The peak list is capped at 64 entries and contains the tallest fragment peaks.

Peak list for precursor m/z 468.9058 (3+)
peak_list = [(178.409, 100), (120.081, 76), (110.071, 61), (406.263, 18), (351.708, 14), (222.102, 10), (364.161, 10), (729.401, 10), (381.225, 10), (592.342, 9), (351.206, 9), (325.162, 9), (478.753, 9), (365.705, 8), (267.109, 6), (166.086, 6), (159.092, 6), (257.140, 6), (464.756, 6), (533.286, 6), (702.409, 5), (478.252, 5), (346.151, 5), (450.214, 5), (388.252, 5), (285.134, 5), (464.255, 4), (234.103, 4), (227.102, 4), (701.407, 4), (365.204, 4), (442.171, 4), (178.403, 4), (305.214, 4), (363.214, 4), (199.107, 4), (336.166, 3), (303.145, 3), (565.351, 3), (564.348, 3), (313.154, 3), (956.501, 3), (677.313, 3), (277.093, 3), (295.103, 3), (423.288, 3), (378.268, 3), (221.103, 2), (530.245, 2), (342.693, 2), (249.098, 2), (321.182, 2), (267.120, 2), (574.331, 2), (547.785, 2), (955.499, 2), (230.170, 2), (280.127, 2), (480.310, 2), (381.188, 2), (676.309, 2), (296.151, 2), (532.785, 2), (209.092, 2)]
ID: (+304.21)-TWHPEHFF
Reliability: 0.98
Next best: -
Modifications: a TMTpro tag on the N-terminus
Calculated mass: 1403.6947 Da
Mass error: +0.6 ppm
Explained intensity: 51%
Backbone bonds with an ion: 6 of 7
Cleavage: one end was not made by the enzyme
Assigned peaks: immonium H 110.071 | immonium F 120.081 | immonium W 159.092 | y1 166.086 | int PE-CO 199.107 | int PE-H2O 209.092 | int PE 227.102 | int EH-H2O 249.098 | int HF-CO 257.140 | int EH 267.109 | int HF 285.134 | cleaved tag 305.214 | y2 313.154 | int HPE-H2O 346.151 | int HPE 364.161 | b3++ 365.204 | a1 378.268 | b1 406.263 | y3 450.214 | b5++ 478.252 | a2 564.348 | b2-H2O 574.331 | b2 592.342 | y5 676.309 | a3 701.407 | b3 729.401 | b5 955.499

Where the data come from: Sample from Homo sapiens. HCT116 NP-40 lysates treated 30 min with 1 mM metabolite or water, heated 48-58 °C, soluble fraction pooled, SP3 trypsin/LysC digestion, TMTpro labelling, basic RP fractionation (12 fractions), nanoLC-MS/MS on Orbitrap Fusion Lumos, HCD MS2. Digested with trypsin. These are HCD spectra acquired on Orbitrap Fusion Lumos.